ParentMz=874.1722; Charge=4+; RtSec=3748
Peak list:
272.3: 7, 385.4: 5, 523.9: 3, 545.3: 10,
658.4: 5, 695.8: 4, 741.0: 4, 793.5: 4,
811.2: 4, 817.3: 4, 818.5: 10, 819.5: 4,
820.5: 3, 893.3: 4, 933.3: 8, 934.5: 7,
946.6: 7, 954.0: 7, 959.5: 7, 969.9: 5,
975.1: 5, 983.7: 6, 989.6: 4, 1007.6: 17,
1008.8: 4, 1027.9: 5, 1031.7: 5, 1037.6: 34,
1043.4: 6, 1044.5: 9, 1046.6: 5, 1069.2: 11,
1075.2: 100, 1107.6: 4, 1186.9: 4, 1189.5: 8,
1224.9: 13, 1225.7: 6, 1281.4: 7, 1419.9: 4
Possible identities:
1. LSFYADKPETTKEQLGEFYEALDC(cam)LC(cam)IPR, 0.90
Mods: carbamidomethylation on C24 and carbamidomethylation on C26 | Molecular formula: C156H237N37O50S2 | Error: +0.4 ppm | Explained intensity: 65% | From protein: Alpha-1-acid glycoprotein 2 (ORM2, P19652) | Residues: 142-170
Marked peaks: 272.3 (y2); 385.4 (y3); 523.9 (y8²⁺); 545.3 (y4); 658.4 (y5); 818.5 (y6); 819.5 (y6+i); 933.3 (y7 or y23³⁺); 969.9 (b17²⁺); 1037.6 (b26³⁺); 1046.6 (y8); 1069.2 (b27-H2O³⁺ or b27-NH3³⁺); 1075.2 (b27³⁺); 1189.5 (b20²⁺); 1224.9 (b21²⁺); 1225.7 (a11); 1281.4 (b22²⁺)

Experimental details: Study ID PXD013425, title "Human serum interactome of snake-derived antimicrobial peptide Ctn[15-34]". This one is from Homo sapiens. The proteins were cleaved with trypsin. Acquisition: CID on LTQ Orbitrap Velos. MS2 resolution: low (0.5 m/z tolerance).